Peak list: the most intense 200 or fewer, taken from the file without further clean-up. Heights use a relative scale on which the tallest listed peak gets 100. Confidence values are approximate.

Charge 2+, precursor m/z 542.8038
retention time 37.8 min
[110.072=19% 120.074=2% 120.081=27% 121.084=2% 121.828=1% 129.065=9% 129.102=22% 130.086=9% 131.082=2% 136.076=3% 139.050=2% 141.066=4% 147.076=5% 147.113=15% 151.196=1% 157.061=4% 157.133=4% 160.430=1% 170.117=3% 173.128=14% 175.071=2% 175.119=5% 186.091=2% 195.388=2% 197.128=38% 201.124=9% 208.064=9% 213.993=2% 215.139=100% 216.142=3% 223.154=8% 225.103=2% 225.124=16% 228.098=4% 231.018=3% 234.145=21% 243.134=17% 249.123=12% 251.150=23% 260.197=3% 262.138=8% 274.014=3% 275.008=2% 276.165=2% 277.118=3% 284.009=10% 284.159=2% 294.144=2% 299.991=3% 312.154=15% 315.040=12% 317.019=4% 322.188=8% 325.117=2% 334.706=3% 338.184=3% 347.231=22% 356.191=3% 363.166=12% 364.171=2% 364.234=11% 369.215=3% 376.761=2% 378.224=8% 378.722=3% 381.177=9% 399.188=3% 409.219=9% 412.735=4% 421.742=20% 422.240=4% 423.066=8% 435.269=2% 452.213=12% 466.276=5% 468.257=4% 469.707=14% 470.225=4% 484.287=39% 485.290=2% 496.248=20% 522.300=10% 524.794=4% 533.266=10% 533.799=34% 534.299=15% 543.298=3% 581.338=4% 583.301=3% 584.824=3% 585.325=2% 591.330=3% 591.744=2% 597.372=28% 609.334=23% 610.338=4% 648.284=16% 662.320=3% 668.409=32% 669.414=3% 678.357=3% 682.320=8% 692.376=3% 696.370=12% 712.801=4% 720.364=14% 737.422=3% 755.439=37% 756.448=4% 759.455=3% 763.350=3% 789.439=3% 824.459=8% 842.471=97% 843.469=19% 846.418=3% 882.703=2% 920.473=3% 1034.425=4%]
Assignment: ELSSALHLSK (secure)
Chemical formula: C47H81N13O16
Intensity explained: 64%
Bond coverage: 8 of 9
Organism: Homo sapiens
Measured neutral mass: 1083.593 Da
Fragment matches: 110.07 immonium H | 129.10 y1-18 | 130.09 y1-17 | 147.08 int SS-28 | 147.11 y1 | 157.06 int SS-18 | 173.13 int LS-28 | 175.07 int SS | 201.12 int LS | 215.14 a2 | 216.14 a2 13C | 223.15 int LH-28 | 225.12 b2-18 | 234.15 y2 | 243.13 b2 | 251.15 int LH | 312.15 b3-18 | 322.19 int ALH | 334.71 y6^2 | 338.18 int HLS | 347.23 y3 | 364.23 int LHL | 369.22 y7-18^2 | 378.22 y7^2 | 378.72 y7^2 13C | 399.19 b4-18 | 409.22 int SALH | 412.74 y8-18^2 | 421.74 y8^2 | 422.24 y8^2 13C | 435.27 int ALHL | 466.28 y4-18 | 470.23 b5-18 | 484.29 y4 | 485.29 y4 13C | 533.80 prec-18^2 | 534.30 prec-18^2 13C | 597.37 y5 | 668.41 y6 | 669.41 y6 13C | 720.36 b7-18 | 755.44 y7 | 756.45 y7 13C | 824.46 y8-18 | 842.47 y8 | 843.47 y8 13C

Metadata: Derived from Homo sapiens. These are HCD spectra.